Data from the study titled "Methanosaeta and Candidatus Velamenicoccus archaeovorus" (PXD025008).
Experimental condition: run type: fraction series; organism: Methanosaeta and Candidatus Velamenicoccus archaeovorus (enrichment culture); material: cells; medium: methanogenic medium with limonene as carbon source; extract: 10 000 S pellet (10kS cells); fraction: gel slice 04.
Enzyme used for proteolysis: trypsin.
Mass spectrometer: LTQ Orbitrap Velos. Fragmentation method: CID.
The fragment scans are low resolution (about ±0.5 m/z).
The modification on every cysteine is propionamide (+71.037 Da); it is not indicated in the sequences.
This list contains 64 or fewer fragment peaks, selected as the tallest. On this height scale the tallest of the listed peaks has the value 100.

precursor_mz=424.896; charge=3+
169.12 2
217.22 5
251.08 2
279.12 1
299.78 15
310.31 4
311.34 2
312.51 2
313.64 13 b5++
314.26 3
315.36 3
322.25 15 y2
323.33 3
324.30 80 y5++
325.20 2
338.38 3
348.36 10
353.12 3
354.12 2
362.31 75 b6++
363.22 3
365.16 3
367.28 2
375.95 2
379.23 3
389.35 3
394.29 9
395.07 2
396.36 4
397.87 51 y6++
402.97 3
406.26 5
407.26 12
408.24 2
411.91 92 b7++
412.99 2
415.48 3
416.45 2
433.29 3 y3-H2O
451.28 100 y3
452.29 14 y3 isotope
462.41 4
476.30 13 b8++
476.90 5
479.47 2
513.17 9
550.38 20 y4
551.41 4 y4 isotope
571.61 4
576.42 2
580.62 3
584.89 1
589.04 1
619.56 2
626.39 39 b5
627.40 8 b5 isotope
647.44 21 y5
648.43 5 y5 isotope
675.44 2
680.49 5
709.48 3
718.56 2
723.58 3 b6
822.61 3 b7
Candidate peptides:
  LDHIFPVEFR (99%)
PTMs: none
Calculated monoisotopic mass: 1271.6663 Da
Bond coverage: 5 of 9
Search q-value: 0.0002
Precursor neutral mass: 1271.666 Da
Residues whose order the peaks leave open: L1-I4, F9-R10